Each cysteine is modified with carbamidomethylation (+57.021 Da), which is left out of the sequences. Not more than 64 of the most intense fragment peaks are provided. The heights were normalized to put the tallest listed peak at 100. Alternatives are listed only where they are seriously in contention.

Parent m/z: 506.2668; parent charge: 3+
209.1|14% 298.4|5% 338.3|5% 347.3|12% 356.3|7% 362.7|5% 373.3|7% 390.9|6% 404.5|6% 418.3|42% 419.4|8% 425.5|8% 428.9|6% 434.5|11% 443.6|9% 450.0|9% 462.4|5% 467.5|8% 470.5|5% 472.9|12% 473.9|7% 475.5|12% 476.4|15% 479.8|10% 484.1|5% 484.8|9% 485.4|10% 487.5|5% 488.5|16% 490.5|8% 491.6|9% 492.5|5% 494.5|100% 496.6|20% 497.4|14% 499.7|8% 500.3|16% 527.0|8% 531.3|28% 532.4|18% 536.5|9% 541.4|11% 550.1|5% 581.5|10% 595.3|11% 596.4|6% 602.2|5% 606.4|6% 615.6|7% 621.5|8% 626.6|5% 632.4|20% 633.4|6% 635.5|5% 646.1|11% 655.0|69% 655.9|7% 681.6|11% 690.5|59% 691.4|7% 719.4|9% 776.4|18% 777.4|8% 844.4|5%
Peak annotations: 347.3 -> y3 +TAR, 418.3 -> y4 +A, 531.3 -> y5 +I, 632.4 -> y6 +T, 719.4 -> y7 +S, 776.4 -> y8 +G, 581.5 -> y11^2 +KEQ, 655.0 -> y12^2 +F, 690.5 -> y13^2 +A, 209.1 -> b2 +HA, 356.3 -> b3 +F, 338.3 -> b3-H2O, 595.3 -> b5-H2O, 484.8 -> b9-H2O^2, 541.4 -> b10-H2O^2, 500.3 -> p-H2O^3, 419.4 -> y4 isotope, 633.4 -> y6 isotope, 777.4 -> y8 isotope
Proposed peptide: HAFKEQGSTIATAR 99%
PTMs: none
Mass error: -0.5 ppm
Bond coverage: 9 of 13
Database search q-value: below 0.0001
Order taken from the database: K4-Q6, T12-R14

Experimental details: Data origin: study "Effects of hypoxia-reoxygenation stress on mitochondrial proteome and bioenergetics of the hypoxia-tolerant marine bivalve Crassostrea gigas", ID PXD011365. Derived from Magallana gigas. Conditions of this sample: material: gill mitochondria; extract: phosphoprotein-enriched mitochondrial proteins. Proteolysis was carried out with trypsin. Tandem mass spectra were obtained by CID. Fragment m/z values are accurate only to about 0.5.